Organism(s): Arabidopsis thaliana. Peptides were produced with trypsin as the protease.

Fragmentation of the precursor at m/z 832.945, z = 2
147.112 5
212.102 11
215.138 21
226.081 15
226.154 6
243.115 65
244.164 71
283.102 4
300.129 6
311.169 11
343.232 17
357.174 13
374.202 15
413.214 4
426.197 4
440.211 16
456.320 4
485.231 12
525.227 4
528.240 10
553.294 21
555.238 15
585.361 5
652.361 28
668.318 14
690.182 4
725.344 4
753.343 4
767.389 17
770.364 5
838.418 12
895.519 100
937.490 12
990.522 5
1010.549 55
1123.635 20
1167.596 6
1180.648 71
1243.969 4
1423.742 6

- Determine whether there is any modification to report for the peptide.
  No, none to report.

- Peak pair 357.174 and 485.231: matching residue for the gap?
  For a gap of 128.057, the match is glutamine (Q), with residue mass 128.059.

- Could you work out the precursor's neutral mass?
  1663.875 Da, where the mass equals 2 times (m/z − 1.00728).

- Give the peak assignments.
  895.519 is y8, 1180.648 is y11, 244.164 is y2, 1010.549 is y9, 652.361 is internal-PNVEIV, 553.294 is internal-PNVEI, 215.138 is a2, 1123.635 is y10, 767.389 is y14-H2O++, 343.232 is y3, 440.211 is internal-LDPN, 357.174 is b3, 485.231 is b4, 311.169 is internal-PNV, 212.102 is internal-PN, 226.154 is y2-H2O, 300.129 is internal-NQG, 585.361 is y5, 147.112 is y1, 770.364 is b7, 413.214 is internal-NQGL, 456.320 is y4, 525.227 is b5-NH3, 426.197 is internal-DPNV, 753.343 is b7-NH3

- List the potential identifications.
  LENQGLDPNVEIVPK
Probability correct: 99%

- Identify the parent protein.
  Protein MODIFIER OF SNC1 1 (MOS1, Q9SB63), residues 38 to 52 (other genes whose proteins hold it: 4).